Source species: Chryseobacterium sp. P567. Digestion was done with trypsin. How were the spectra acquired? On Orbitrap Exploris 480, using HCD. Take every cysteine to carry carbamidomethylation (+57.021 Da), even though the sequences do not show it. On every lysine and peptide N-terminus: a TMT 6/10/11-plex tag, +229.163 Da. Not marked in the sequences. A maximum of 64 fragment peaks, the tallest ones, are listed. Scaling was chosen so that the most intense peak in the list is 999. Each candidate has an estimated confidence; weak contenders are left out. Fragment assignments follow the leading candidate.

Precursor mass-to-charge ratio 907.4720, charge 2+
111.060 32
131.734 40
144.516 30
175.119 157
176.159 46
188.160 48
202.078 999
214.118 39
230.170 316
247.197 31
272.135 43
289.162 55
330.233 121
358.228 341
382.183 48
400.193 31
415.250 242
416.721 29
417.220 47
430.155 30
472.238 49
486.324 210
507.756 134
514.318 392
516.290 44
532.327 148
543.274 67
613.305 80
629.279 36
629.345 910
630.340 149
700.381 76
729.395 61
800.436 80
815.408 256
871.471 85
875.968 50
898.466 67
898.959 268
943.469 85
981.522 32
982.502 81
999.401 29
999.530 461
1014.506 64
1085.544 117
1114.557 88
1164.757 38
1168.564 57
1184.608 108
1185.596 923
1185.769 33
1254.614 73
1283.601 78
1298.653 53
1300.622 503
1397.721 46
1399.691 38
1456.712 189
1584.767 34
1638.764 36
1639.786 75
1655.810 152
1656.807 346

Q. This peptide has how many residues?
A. Its length is 15 residues.

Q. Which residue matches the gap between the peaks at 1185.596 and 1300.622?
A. Observed difference: 115.026. Matching residue: asparagine (N) with deamidation. Residue mass: 115.027.

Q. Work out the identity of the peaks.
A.
* 175.119 = y1 +R
* 289.162 = y2 +N
* 417.220 = y3 +Q
* 516.290 = y4 +V
* 729.395 = y6 +VN
* 800.436 = y7 +A
* 871.471 = y8 +A
* 999.530 = y9 +Q
* 1114.557 = y10 +D
* 1185.596 = y11 +A
* 1300.622 = y12 +N(deam)
* 1399.691 = y13 +V
* 1456.712 = y14 +G
* 358.228 = b1 +Q
* 415.250 = b2 +G
* 514.318 = b3 +V
* 629.345 = b4 +N(deam)
* 700.381 = b5 +A
* 815.408 = b6 +D
* 943.469 = b7 +Q
* 1014.506 = b8 +A
* 1085.544 = b9 +A
* 1184.608 = b10 +V
* 1298.653 = b11 +N
* 1397.721 = b12 +V
* 272.135 = y2-NH3
* 400.193 = y3-NH3
* 613.305 = y5-NH3
* 982.502 = y9-NH3
* 1168.564 = y11-NH3
* 1283.601 = y12-NH3
* 330.233 = a1
* 486.324 = a3
* 898.466 = precursor-H2O^2
* 898.959 = precursor-NH3^2
* 214.118 = int. VN
* 430.155 = int. N(deam)ADQ
* 230.170 = whole tag

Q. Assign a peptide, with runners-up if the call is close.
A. QGVN(deam)ADQAAVNVQNR
Conf.: 99%

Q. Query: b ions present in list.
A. b1, b2, b3, b4, b5, b6, b7, b8, b9, b10, b11 and b12.